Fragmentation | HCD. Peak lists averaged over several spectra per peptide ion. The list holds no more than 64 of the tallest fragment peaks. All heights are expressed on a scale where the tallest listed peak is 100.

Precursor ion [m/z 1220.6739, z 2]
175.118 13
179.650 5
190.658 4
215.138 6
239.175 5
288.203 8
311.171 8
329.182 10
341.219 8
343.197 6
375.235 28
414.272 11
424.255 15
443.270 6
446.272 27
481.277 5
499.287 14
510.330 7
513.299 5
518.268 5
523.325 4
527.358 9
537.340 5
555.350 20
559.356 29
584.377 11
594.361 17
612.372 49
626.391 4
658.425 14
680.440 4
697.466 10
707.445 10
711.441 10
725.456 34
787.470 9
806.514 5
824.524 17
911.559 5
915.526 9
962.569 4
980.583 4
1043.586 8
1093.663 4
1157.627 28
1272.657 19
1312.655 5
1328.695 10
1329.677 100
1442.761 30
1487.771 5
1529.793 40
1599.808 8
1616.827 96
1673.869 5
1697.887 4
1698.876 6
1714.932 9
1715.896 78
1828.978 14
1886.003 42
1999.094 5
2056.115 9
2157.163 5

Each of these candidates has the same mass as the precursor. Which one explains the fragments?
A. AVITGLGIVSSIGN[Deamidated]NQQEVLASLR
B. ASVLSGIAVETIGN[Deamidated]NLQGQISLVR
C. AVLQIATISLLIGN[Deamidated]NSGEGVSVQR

AVITGLGIVSSIGN[Deamidated]NQQEVLASLR, candidate A.

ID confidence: strong
Labelled peaks: {"175.12": "y(1)", "215.14": "internal IT", "288.20": "y(2)", "329.18": "internal TGLG", "341.22": "internal GLGI", "375.24": "y(3)", "424.26": "b(5)-H2O", "446.27": "y(4)", "527.36": "a(6)", "537.34": "b(6)-H2O", "555.35": "b(6)", "559.36": "y(5)", "584.38": "a(7)", "594.36": "b(7)-H2O", "612.37": "b(7)", "658.43": "y(6)", "697.47": "a(8)", "707.45": "b(8)-H2O", "725.46": "b(8)", "787.47": "y(7)", "806.51": "b(9)-H2O", "824.52": "b(9)", "911.56": "b(10)", "915.53": "y(8)", "980.58": "b(11)-H2O", "1043.59": "y(9)", "1093.66": "b(12)-H2O", "1157.63": "y(10)", "1272.66": "y(11)", "1312.66": "y(12)-NH3", "1329.68": "y(12)", "1442.76": "y(13)", "1529.79": "y(14)", "1599.81": "y(15)-NH3", "1616.83": "y(15)", "1697.89": "y(16)-H2O", "1698.88": "y(16)-NH3", "1715.90": "y(16)", "1828.98": "y(17)", "1886.00": "y(18)", "1999.09": "y(19)", "2056.12": "y(20)", "2157.16": "y(21)"}